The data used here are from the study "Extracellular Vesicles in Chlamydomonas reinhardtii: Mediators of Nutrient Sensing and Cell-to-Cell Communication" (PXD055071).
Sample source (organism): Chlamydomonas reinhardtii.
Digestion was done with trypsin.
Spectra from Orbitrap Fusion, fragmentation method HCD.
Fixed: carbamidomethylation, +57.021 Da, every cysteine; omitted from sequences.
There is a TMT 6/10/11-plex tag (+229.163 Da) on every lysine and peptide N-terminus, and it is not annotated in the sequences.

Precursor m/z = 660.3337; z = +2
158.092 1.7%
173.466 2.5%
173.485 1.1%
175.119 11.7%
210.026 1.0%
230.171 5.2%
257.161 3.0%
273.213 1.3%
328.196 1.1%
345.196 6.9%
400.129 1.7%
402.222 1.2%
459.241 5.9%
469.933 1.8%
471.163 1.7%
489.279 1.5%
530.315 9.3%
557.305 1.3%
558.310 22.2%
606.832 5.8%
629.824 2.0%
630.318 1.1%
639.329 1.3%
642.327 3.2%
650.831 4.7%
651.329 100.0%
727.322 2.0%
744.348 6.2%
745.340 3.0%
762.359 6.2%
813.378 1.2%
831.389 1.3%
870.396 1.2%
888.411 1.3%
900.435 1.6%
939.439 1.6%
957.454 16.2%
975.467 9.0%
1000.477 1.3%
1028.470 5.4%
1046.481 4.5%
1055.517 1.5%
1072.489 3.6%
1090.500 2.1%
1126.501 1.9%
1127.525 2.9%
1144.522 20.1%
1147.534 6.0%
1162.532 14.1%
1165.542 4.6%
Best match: DGGVP[Oxidation]CGSAVR - 0.90
Elemental formula: C50[13C]4H91N16[15N]O19S
Backbone bonds with an ion: 8 of 10
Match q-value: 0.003
Order not shown by the fragments: P5-C6, S8-A9
Labelled peaks:
158.092 1.7% = y1-NH3
173.466 2.5% = ?
173.485 1.1% = ?
175.119 11.7% = y1
210.026 1.0% = ?
230.171 5.2% = tag ion
257.161 3.0% = y2-NH3
273.213 1.3% = ?
328.196 1.1% = y3-NH3
345.196 6.9% = b1
400.129 1.7% = ?
402.222 1.2% = b2
459.241 5.9% = b3
469.933 1.8% = ?
471.163 1.7% = ?
489.279 1.5% = y5
530.315 9.3% = a4
557.305 1.3% = ?
558.310 22.2% = b4
606.832 5.8% = ?
629.824 2.0% = ?
630.318 1.1% = ?
639.329 1.3% = ?
642.327 3.2% = ?
650.831 4.7% = ?
651.329 100.0% = p-H2O++
727.322 2.0% = ?
744.348 6.2% = y7-H2O
745.340 3.0% = ?
762.359 6.2% = y7
813.378 1.2% = b6-H2O
831.389 1.3% = b6
870.396 1.2% = b7-H2O
888.411 1.3% = b7
900.435 1.6% = y9-H2O
939.439 1.6% = ?
957.454 16.2% = y10-H2O
975.467 9.0% = y10
1000.477 1.3% = ?
1028.470 5.4% = b9-H2O
1046.481 4.5% = b9
1055.517 1.5% = ?
1072.489 3.6% = ?
1090.500 2.1% = ?
1126.501 1.9% = ?
1127.525 2.9% = ?
1144.522 20.1% = ?
1147.534 6.0% = ?
1162.532 14.1% = ?
1165.542 4.6% = ?